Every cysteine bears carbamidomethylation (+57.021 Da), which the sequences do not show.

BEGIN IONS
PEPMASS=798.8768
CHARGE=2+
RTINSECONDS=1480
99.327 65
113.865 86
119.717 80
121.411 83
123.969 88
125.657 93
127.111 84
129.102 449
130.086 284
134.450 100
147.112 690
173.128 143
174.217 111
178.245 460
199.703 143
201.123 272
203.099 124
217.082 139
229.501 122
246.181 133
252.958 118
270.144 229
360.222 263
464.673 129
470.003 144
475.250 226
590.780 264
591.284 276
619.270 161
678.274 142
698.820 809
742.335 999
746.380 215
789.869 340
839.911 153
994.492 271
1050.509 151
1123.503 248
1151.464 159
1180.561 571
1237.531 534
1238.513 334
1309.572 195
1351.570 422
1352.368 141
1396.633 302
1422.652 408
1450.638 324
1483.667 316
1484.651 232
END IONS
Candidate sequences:
  ISSEGETFRDDNVK 0.99
Modifications: none | Formula: C66H105N19O27 | Calculated mass: 1595.7427 Da | Precursor error: -2.3 ppm | Explained intensity: 70% | Precursor neutral mass: 1595.739 Da
Matched peaks: 147.112 -> y1, 246.181 -> y2, 360.222 -> y3, 475.250 -> y4, 746.380 -> y6, 994.492 -> y8, 1180.561 -> y10, 590.780 -> y10++, 1396.633 -> y12, 698.820 -> y12++, 1483.667 -> y13, 742.335 -> y13++, 201.123 -> b2, 1237.531 -> b11, 619.270 -> b11++, 1351.570 -> b12, 1450.638 -> b13, 129.102 -> y1-H2O, 130.086 -> y1-NH3, 270.144 -> b3-H2O, 173.128 -> a2, 1422.652 -> a13, 789.869 -> prec-H2O++, 217.082 -> internal-SE, 591.284 -> y10++ M+1

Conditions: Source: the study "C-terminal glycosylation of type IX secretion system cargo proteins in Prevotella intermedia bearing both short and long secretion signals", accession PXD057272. The specimen is from Prevotella intermedia ATCC 25611 = DSM 20706. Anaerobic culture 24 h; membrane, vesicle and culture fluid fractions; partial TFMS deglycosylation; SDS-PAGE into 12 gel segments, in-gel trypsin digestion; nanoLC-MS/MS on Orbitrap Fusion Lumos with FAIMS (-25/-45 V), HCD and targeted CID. Conditions of this sample: strain: ATCC 25611; medium: brain-heart infusion and tryptic soy broth with hemin, vitamin K and cysteine; time: 24 h growth. Proteolysis: trypsin. Mass spectrometer: Orbitrap Fusion Lumos. Fragmentation method: HCD.